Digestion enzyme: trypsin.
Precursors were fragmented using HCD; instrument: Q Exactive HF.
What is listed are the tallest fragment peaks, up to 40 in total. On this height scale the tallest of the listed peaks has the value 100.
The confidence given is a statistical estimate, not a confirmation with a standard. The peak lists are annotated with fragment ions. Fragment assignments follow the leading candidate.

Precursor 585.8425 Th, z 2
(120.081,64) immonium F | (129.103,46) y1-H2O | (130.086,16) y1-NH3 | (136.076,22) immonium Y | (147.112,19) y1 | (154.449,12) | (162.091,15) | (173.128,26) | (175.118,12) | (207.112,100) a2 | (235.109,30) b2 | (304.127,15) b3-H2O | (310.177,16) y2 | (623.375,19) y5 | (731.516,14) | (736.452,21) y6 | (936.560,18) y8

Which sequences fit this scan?
SFSIISLIYK (confident)